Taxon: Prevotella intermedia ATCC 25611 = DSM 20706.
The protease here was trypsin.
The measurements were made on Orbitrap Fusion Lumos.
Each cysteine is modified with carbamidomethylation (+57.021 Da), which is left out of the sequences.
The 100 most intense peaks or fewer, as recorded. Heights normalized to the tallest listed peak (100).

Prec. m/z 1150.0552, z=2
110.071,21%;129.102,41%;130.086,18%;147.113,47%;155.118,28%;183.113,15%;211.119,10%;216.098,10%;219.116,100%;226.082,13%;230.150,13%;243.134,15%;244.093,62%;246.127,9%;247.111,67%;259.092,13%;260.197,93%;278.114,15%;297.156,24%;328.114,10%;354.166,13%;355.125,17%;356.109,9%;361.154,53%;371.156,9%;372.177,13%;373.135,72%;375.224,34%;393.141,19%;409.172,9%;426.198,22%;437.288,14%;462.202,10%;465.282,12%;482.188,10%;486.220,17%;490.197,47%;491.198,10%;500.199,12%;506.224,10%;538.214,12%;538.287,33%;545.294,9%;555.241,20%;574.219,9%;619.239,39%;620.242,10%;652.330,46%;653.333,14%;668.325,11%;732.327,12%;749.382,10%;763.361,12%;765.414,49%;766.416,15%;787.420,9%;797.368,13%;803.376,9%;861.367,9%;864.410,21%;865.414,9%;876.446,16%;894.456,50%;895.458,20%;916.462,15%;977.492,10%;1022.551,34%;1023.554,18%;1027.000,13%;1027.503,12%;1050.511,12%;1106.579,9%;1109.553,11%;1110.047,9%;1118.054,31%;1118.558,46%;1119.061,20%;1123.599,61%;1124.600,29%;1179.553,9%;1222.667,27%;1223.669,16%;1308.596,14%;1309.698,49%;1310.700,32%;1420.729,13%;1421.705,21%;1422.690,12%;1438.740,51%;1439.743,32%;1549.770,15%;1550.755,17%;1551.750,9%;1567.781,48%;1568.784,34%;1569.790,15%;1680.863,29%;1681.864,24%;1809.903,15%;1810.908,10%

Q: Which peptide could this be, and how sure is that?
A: M(+15.99)VNEELEESVTKELNYDLK [0.99]

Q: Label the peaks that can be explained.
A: 129.102 y1-H2O, 130.086 y1-NH3, 147.113 y1, 183.113 b2-CH4SO, 216.098 int(NE-CO), 219.116 a2, 226.082 int(NE-H2O), 230.150 int(TK), 243.134 int(EL), 244.093 int(NE), 247.111 b2, 259.092 int(EE), 260.197 y2, 278.114 int(NY), 297.156 b3-CH4SO, 354.166 int(EEL-H2O), 355.125 int(NEE-H2O), 361.154 b3, 372.177 int(EEL), 373.135 int(NEE), 375.224 y3, 393.141 int(NYD), 426.198 b4-CH4SO, 462.202 a4, 486.220 int(NEEL), 490.197 b4, 491.198 b4 M+1, 506.224 int(LNYD), 538.287 y4, 555.241 b5-CH4SO, 619.239 b5, 620.242 b5 M+1, 652.330 y5, 653.333 y5 M+1, 668.325 b6-CH4SO, 732.327 b6, 765.414 y6, 766.416 y6 M+1, 797.368 b7-CH4SO, 861.367 b7, 876.446 y7-H2O, 894.456 y7, 895.458 y7 M+1, 1022.551 y8, 1023.554 y8 M+1, 1027.000 y17++, 1027.503 y17++ M+1, 1106.579 y9-NH3, 1118.054 precursor-CH4SO++, 1118.558 precursor-CH4SO++ M+1, 1119.061 precursor-CH4SO++ M+2, 1123.599 y9, 1124.600 y9 M+1, 1222.667 y10, 1223.669 y10 M+1, 1309.698 y11, 1310.700 y11 M+1, 1420.729 y12-H2O, 1421.705 y12-NH3, 1438.740 y12, 1439.743 y12 M+1, 1549.770 y13-H2O, 1550.755 y13-NH3, 1551.750 y13-NH3 M+1, 1567.781 y13, 1568.784 y13 M+1, 1569.790 y13 M+2, 1680.863 y14, 1681.864 y14 M+1, 1809.903 y15, 1810.908 y15 M+1